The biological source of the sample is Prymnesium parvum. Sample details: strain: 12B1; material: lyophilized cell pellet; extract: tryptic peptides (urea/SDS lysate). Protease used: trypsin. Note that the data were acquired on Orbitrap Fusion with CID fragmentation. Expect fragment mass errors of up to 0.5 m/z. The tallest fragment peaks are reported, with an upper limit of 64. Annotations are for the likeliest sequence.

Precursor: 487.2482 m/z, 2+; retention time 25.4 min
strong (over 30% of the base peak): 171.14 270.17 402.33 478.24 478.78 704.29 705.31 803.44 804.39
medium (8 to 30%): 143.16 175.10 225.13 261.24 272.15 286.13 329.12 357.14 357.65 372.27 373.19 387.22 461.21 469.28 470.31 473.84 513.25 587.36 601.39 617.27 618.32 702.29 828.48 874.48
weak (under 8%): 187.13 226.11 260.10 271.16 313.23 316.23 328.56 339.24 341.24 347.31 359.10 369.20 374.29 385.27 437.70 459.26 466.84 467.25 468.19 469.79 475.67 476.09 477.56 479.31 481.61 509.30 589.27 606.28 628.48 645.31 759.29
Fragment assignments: 175.10 y1, 272.15 y2, 373.19 y3, 617.27 y5, 704.29 y6, 803.44 y7, 402.33 y7²⁺, 874.48 y8, 437.70 y8²⁺, 171.14 b2, 270.17 b3, 357.14 b4, 601.39 b6, 702.29 b7, 339.24 b4-H2O, 143.16 a2, 478.24 precursor-H2O²⁺, 374.29 y3 13C, 618.32 y5 13C, 705.31 y6 13C, 804.39 y7 13C
Leading candidate: VAVSEDTPR
Est. probability: 0.99
Alternatives: none close
Error: -5.9 ppm; Matched intensity: 59%; Backbone bonds with an ion: 7 of 8; Organism: Prymnesium parvum; Neutral mass: 972.482 Da